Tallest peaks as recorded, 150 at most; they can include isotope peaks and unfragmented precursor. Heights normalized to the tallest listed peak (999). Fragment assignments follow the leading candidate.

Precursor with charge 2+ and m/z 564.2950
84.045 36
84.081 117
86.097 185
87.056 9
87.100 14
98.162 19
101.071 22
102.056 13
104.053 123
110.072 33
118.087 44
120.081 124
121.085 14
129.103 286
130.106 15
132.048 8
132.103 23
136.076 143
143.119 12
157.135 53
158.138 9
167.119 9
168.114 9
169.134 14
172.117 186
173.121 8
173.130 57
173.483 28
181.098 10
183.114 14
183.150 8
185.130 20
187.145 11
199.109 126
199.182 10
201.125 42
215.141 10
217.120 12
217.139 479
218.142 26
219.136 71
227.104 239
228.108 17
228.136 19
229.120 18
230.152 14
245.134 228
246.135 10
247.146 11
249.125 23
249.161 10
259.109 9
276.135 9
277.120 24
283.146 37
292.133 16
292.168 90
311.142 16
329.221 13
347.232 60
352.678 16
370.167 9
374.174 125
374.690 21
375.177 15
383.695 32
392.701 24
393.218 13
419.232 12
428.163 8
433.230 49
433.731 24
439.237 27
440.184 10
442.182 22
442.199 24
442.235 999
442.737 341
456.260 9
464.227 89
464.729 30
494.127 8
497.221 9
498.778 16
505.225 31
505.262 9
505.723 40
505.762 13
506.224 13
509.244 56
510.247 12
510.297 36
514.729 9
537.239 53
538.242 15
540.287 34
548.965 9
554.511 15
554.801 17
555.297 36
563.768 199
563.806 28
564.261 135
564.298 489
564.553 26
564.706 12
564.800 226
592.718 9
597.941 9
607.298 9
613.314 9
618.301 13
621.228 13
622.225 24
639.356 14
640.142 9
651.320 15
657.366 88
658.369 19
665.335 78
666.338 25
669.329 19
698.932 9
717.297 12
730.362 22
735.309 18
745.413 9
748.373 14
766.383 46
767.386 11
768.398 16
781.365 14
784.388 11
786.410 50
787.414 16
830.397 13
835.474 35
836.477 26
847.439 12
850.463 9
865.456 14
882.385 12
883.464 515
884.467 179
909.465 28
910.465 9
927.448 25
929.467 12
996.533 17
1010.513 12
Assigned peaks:
442.235,y7++
883.464,y7
564.298,precursor++
217.139,a2
442.737,y7++ 13C
227.104,int PE
245.134,b2
564.800,precursor++ 13C
86.097,immonium L/I
884.467,y7 13C
136.076,immonium Y
199.109,int PE-CO
374.174,int PEF
120.081,immonium F
104.053,immonium M
84.081,immonium K-NH3
292.168,int YK
657.366,y5
665.335,int PEFYK
219.136,y2
347.232,y3
537.239,int PEFY
786.410,y6
433.230,y7-H2O++
766.383,int PEFYKT
118.087,y1
201.125,y2-H2O
283.146,int FY-CO
84.045,immonium E-H2O
510.297,y4
555.297,precursor-H2O++
540.287,int FYKT
909.465,b7
439.237,int FYK
218.142,a2 13C
666.338,int PEFYK 13C
277.120,int EF
433.731,y7-H2O++ 13C
249.125,int EF-CO
658.369,y5 13C
228.108,int PE 13C
787.414,y6 13C
768.398,y6-H2O
498.778,y8++
311.142,int FY
538.242,int PEFY 13C
375.177,int PEF 13C
87.100,immonium L/I 13C
639.356,y5-H2O
865.456,y7-H2O
781.365,b6
230.152,int KT
121.085,immonium F 13C
505.762,b8++
393.218,int YKT
102.056,immonium E
329.221,y3-H2O
618.301,b5
1010.513,b8
767.386,int PEFYKT 13C
440.184,int EFY
246.135,b2 13C
910.465,b7 13C
259.109,int EF-H2O
Peptide: MLPEFYKTV [confident]
Chemical formula: C54H82N10O14S
Calculated mass: 1126.5733 Da
Backbone bonds with an ion: 8 of 8
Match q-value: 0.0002
Protein's organism: Homo sapiens
Residues the ladder does not order: none

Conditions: This sample is of Homo sapiens origin. Sample details: run type: fraction series; strain: SK-N-MC expressing HLA-A*02:01; material: cells; health: Ewing sarcoma; treatment: interferon gamma; dose: 100 IU/mL; time: 24 h; extract: HLA class I peptides (bb7.2 immunoprecipitation); fraction: 3. Take into account that no protease digestion was applied to these peptides. Instrument and fragmentation method: Orbitrap Fusion, HCD.